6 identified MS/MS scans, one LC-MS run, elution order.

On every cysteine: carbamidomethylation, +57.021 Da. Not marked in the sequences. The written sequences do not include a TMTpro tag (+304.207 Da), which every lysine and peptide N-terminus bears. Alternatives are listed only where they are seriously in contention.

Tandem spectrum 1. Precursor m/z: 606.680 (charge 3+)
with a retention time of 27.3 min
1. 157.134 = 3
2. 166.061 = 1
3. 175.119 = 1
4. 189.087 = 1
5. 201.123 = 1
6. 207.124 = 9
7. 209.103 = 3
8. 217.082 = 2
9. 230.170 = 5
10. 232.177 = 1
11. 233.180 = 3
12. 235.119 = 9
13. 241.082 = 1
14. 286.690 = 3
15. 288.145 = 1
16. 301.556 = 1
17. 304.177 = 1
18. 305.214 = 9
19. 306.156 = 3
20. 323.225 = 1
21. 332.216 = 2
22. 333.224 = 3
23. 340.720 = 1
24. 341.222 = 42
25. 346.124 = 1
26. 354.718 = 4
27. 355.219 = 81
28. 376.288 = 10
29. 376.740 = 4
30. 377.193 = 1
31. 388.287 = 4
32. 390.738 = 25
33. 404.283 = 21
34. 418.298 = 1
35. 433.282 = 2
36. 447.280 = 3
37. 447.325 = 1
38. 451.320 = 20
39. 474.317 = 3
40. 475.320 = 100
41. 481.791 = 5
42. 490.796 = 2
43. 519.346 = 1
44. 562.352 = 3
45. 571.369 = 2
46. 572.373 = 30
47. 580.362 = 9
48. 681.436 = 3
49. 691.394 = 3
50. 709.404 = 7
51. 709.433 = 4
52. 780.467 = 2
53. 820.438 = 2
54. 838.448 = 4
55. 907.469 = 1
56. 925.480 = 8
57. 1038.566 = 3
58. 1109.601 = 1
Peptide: VAPHALSEEEK (prob. 0.99)
Fragment assignments: 475.32 [b2], 355.22 [b4++], 572.37 [b3], 390.74 [b5++], 404.28 [b1], 451.32 [y1], 376.29 [a1], 580.36 [y2], 305.21 [tag ion], 207.12 [int(PH-CO)], 235.12 [int(PH)], 925.48 [y5], 709.40 [y3], 481.79 [b7-H2O++], 838.45 [y4], 709.43 [b4], 562.35 [y2-H2O], 209.10 [int(HA)], 691.39 [y3-H2O], 447.28 [b6++], 1038.57 [y6], 681.44 [a4], 306.16 [int(APH)], 490.80 [b7++], 820.44 [y4-H2O], 780.47 [b5], 217.08 [int(SE)], 1109.60 [y7], 447.33 [a2], 201.12 [int(LS)], 346.12 [int(SEE)], 189.09 [int(SE-CO)], 377.19 [int(APHA)], 907.47 [y5-H2O]

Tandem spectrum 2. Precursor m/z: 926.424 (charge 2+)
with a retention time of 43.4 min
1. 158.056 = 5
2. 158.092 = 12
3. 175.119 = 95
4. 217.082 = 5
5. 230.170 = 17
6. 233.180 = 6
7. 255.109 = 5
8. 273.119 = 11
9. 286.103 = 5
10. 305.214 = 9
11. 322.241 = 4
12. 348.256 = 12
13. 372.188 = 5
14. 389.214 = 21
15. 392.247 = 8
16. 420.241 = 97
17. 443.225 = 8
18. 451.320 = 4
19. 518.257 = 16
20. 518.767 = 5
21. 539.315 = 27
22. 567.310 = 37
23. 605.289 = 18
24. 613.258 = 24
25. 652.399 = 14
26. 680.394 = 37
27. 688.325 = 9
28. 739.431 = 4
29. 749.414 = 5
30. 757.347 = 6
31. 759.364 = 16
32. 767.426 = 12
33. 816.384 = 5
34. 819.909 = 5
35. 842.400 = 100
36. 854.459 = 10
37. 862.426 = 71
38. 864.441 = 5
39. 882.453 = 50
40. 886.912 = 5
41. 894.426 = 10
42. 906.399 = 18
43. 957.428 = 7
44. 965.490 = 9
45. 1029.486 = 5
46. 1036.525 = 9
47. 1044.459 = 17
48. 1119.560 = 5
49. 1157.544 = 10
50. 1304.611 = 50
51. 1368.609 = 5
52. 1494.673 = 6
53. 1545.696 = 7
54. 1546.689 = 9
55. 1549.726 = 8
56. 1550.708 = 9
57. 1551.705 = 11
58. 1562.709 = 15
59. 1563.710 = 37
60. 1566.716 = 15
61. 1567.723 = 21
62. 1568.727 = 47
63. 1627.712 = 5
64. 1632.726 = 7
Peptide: DFLSDM(ox)AM(ox)SEVDR (prob. 0.99)
Taxon: Rattus norvegicus
Fragment assignments: 420.24 [b1], 175.12 [y1], 882.45 [b5], 680.39 [b3], 567.31 [b2], 539.32 [a2], 389.21 [y3], 605.29 [y5], 906.40 [y8-CH4SO], 518.26 [y4], 759.36 [y7-CH4SO], 1562.71 [b11], 652.40 [a3], 158.09 [y1-NH3], 767.43 [b4], 273.12 [y2-NH3], 854.46 [a5], 894.43 [precursor-CH4SO++], 305.21 [tag ion], 965.49 [b6-CH4SO], 1036.53 [b7-CH4SO], 688.33 [y6-CH4SO], 392.25 [a1], 1368.61 [y12-CH4SO], 372.19 [y3-NH3], 864.44 [b5-H2O], 1029.49 [b6], 217.08 [int(SE)], 749.41 [b4-H2O], 739.43 [a4]

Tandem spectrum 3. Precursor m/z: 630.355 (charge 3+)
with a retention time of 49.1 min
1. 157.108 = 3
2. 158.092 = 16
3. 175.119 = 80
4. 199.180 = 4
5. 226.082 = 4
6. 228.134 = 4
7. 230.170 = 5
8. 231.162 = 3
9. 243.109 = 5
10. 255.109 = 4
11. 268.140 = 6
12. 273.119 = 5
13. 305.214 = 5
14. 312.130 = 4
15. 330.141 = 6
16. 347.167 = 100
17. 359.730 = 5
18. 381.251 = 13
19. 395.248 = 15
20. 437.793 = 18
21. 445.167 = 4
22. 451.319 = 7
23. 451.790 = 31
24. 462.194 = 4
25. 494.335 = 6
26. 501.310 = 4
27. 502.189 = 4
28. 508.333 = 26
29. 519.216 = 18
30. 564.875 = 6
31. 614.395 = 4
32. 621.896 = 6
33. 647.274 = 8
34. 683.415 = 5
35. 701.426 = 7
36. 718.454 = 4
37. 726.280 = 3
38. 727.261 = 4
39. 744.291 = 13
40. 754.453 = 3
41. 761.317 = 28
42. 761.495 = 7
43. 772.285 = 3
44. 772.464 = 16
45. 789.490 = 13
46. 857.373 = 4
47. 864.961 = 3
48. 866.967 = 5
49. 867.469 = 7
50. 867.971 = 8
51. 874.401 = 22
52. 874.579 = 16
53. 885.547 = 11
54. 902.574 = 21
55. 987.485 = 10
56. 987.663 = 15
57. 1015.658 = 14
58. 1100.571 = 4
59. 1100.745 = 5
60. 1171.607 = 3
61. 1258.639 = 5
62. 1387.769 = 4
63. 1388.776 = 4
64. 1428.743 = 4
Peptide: RGISALLLNQGDGDR (prob. 0.99)
Taxon: Rattus norvegicus
Fragment assignments: 347.17 [y3], 175.12 [y1], 451.79 [b6++], 761.32 [y7], 508.33 [b7++], 874.40 [y8], 902.57 [b6], 519.22 [y5], 772.46 [b5-NH3], 874.58 [a6], 158.09 [y1-NH3], 987.66 [a7], 395.25 [b5++], 1015.66 [b7], 744.29 [y7-NH3], 789.49 [b5], 885.55 [b6-NH3], 987.49 [y9], 647.27 [y6], 701.43 [b4-NH3], 761.50 [a5], 564.88 [b8++], 330.14 [y3-NH3], 621.90 [b9++], 243.11 [int(NQ)], 305.21 [tag ion], 273.12 [y2-NH3], 359.73 [b4++], 1258.64 [y12], 502.19 [y5-NH3], 1428.74 [y14], 462.19 [y4], 857.37 [y8-NH3], 614.40 [b3-NH3], 718.45 [b4], 228.13 [int(LN)], 501.31 [b2-NH3], 445.17 [y4-NH3], 1100.57 [y10], 1171.61 [y11], 231.16 [b1++], 157.11 [y1-H2O]

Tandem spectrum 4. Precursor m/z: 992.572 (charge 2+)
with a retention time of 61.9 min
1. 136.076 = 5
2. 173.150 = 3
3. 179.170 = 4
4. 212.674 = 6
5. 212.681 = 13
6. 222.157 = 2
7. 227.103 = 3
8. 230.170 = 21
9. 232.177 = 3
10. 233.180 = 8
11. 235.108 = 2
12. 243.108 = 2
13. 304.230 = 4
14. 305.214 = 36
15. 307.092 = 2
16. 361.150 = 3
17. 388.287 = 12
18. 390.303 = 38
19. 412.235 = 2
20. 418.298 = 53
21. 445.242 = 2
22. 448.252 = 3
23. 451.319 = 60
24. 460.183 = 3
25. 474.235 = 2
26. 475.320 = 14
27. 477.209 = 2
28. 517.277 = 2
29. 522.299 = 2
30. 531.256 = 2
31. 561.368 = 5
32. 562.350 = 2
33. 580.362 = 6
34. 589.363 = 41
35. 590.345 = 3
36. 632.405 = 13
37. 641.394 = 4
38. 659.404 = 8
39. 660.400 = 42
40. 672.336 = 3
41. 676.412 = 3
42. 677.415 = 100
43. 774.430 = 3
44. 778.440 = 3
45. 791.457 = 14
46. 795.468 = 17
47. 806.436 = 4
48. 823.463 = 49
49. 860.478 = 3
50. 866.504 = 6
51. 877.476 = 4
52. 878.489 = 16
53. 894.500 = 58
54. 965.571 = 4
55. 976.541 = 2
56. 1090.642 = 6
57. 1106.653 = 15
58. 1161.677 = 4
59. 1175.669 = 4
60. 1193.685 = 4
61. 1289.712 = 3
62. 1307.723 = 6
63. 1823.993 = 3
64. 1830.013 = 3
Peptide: IGNAYAVLSNPEK (prob. 0.99)
Taxon: Rattus norvegicus
Fragment assignments: 677.42 [y3], 451.32 [y1], 894.50 [b6], 418.30 [b1], 823.46 [b5], 660.40 [b4], 589.36 [b3], 390.30 [a1], 305.21 [tag ion], 795.47 [a5], 878.49 [y5], 1106.65 [b8], 791.46 [y4], 475.32 [b2], 632.41 [a4], 659.40 [y3-H2O], 866.50 [a6], 1307.72 [b10], 580.36 [y2], 1090.64 [y7], 136.08 [imm(Y)], 561.37 [a3], 1193.69 [b9], 877.48 [b6-NH3], 1161.68 [y8], 1175.67 [b9-H2O], 806.44 [b5-NH3], 774.43 [y4-NH3], 860.48 [y5-H2O], 1289.71 [b10-H2O], 227.10 [int(PE)], 976.54 [b7-NH3], 562.35 [y2-H2O], 243.11 [int(GNA)], 235.11 [int(AY)]

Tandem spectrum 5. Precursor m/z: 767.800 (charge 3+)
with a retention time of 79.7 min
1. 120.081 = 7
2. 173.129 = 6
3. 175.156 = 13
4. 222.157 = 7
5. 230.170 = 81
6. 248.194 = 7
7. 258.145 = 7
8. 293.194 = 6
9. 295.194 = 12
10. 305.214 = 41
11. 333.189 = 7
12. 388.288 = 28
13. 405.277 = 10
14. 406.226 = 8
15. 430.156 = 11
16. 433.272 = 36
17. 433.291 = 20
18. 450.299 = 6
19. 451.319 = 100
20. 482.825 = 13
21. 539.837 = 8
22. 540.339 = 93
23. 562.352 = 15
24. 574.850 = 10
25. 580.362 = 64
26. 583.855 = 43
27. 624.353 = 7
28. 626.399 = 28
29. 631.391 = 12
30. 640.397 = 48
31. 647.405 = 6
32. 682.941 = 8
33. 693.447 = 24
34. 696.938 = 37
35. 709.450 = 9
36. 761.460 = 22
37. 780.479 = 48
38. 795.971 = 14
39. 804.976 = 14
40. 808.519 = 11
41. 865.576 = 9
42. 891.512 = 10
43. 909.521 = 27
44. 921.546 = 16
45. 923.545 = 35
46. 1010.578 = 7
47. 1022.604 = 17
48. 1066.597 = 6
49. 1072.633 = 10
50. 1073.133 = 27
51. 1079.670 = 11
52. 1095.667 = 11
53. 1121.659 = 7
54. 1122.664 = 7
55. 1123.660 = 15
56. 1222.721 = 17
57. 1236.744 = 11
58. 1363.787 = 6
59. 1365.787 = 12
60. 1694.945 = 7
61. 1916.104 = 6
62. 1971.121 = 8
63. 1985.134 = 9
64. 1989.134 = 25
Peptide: QKVDSLLESLEK (prob. 0.99)
Taxon: Rattus norvegicus
Fragment assignments: 451.32 [y1], 540.34 [b4++], 580.36 [y2], 780.48 [y4], 640.40 [b6++], 583.86 [b5++], 305.21 [tag ion], 696.94 [b7++], 433.27 [b1], 909.52 [y5], 693.45 [y3], 761.46 [b8++], 433.29 [b2++], 1022.60 [y6], 1222.72 [y8], 562.35 [y2-H2O], 804.98 [b9++], 795.97 [b9-H2O++], 482.83 [b3++], 631.39 [b6-H2O++], 1079.67 [b4], 891.51 [y5-H2O], 574.85 [b5-H2O++], 405.28 [a1], 865.58 [b2], 647.41 [int(KVD)]

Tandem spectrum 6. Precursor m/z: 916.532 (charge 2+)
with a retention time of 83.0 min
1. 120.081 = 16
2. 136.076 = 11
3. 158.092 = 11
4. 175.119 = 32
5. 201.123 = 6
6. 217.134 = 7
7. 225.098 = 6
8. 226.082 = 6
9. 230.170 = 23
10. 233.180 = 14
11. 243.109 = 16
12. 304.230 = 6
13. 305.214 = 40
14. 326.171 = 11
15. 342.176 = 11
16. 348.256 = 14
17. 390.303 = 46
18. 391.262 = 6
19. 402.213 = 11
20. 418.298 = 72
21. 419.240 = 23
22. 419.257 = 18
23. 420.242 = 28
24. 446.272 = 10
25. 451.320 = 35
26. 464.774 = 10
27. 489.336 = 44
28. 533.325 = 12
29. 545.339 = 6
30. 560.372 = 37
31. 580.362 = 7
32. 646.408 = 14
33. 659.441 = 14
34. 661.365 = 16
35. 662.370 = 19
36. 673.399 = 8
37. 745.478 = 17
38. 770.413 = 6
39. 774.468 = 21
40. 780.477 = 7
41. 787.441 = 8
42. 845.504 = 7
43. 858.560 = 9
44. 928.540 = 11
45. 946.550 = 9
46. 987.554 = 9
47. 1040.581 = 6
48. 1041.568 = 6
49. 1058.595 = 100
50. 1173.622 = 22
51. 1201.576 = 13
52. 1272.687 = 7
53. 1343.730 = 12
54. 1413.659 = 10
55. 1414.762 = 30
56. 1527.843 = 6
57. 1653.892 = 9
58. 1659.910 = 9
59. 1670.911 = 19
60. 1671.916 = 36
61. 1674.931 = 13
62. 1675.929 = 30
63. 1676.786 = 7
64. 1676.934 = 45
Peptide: LAAVDATVNQVLASR (prob. 0.99)
Taxon: Rattus norvegicus
Fragment assignments: 1058.60 [y10], 418.30 [b1], 390.30 [a1], 489.34 [b2], 305.21 [tag ion], 560.37 [b3], 175.12 [y1], 1414.76 [y14], 1173.62 [y11], 774.47 [b5], 243.11 [int(NQ)], 659.44 [b4], 1343.73 [y13], 342.18 [int(VNQ)], 158.09 [y1-NH3], 928.54 [b7-H2O], 446.27 [y4], 946.55 [b7], 987.55 [y9], 787.44 [y7], 673.40 [y6], 845.50 [b6], 1272.69 [y12], 201.12 [int(TV)], 1041.57 [y10-NH3], 1040.58 [y10-H2O], 770.41 [y7-NH3], 545.34 [y5]

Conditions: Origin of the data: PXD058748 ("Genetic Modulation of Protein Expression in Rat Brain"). The sample was taken from Rattus norvegicus. Sample conditions: material: whole brain. Proteolysis: trypsin. Instrument and fragmentation method: Orbitrap Fusion, HCD.